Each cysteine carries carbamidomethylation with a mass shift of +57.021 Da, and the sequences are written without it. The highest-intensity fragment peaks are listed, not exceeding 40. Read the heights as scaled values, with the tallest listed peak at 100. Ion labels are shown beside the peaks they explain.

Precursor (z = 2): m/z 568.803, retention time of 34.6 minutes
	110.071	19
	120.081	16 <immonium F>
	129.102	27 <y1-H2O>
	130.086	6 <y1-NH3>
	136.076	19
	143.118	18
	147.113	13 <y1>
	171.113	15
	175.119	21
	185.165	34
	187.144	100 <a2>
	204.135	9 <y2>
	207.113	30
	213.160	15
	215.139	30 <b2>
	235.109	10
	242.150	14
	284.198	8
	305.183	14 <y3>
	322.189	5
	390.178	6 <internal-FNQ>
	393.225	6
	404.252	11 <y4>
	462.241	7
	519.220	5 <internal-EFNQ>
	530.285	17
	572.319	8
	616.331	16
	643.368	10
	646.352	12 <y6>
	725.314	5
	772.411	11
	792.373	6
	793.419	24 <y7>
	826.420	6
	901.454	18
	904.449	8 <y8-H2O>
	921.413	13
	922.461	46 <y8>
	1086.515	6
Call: TLEFNQVTGK
Assignment confidence: almost certain
Chemical formula: C50H81N13O17 | Share of listed intensity explained: 49% | Cleavages seen: 7 of 9 | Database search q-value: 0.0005 | Residues whose order the peaks leave open: T1-L2, N5-Q6
Probable second peptide in the scan: SFEEIHAFR [z=2] - 175.119 y1 | 235.109 b2 | 322.189 y2 | 393.225 y3 | 530.285 y4 | 643.368 y5 | 772.411 y6 | 901.454 y7

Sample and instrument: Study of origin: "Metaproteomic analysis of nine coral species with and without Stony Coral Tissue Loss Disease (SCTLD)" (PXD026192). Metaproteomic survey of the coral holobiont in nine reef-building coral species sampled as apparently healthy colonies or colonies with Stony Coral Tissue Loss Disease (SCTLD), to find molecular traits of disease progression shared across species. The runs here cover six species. Sample details: organism: Meandrina meandrites; material: coral nubbin (tissue with skeleton). Protease: trypsin. Acquisition was done on Orbitrap Fusion Lumos.